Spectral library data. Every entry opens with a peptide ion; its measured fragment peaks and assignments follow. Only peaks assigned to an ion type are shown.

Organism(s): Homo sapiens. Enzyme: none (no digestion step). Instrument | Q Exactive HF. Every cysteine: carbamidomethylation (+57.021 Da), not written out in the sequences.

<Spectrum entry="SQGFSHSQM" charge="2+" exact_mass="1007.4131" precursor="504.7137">
<mz>84.045 104.053 110.072 120.081 150.059 188.104 198.087 199.072 216.098 260.106 261.091 273.121 429.189 484.196 502.209 589.239 616.287 626.271 627.251 644.279 736.305 793.331</mz>
<intensity>9 10 22 13 18 8 12 22 100 8 8 14 25 9 17 22 12 13 14 34 12 76</intensity>
<ann>"immonium Q-NH3" "immonium M" "immonium H" "immonium F" "y1" "a2" "b2-H2O" "b2-NH3" "b2" "y2-H2O" "y2-NH3" "b3" "int. GFSH" "y4-H2O" "y4" "y5" "a6" "b6-H2O" "b6-NH3" "b6" "y6" "y7"</ann>
</Spectrum>
ID confidence: 99%